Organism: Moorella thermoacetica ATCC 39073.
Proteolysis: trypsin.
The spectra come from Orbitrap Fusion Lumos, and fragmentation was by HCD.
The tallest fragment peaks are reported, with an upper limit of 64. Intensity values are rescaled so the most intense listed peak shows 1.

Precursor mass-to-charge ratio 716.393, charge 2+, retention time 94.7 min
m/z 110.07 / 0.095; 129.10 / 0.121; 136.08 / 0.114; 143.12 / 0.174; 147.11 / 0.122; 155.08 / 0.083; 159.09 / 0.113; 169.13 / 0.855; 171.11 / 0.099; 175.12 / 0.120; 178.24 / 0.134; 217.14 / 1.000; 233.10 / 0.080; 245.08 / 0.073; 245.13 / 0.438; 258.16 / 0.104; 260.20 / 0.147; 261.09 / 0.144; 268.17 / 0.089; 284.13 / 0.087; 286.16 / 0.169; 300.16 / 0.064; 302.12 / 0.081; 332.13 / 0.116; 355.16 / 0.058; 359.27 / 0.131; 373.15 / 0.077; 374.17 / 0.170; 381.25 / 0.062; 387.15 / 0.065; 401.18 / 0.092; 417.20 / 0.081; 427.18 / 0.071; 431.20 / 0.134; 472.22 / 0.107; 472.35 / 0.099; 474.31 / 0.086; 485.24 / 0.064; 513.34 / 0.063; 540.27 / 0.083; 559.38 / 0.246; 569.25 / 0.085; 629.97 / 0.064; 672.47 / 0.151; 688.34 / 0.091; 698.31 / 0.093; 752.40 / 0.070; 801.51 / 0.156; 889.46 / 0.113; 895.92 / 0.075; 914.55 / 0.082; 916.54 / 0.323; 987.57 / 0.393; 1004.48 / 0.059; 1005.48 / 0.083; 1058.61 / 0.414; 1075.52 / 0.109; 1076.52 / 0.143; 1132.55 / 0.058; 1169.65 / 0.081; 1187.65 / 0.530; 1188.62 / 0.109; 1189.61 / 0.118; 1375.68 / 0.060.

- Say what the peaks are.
  147.11: y1, 260.20: y2, 359.27: y3, 472.35: y4, 559.38: y5, 672.47: y6, 801.51: y7, 916.54: y8, 987.57: y9, 1058.61: y10, 1187.65: y11, 245.13: b2, 374.17: b3, 129.10: y1-H2O, 1169.65: y11-H2O, 217.14: a2, 233.10: int ME-CO, 245.08: int DE, 261.09: int ME, 332.13: int MEA, 387.15: int EAAD

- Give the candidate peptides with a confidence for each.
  {"LMEAADEISLVLK": "99%"}

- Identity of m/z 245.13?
  m/z 245.13 is labelled b2, which refers to the first 2 residues (LM), charge 1+.

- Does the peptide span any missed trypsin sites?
  No.

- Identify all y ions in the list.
  y1, y2, y3, y4, y5, y6, y7, y8, y9, y10 and y11.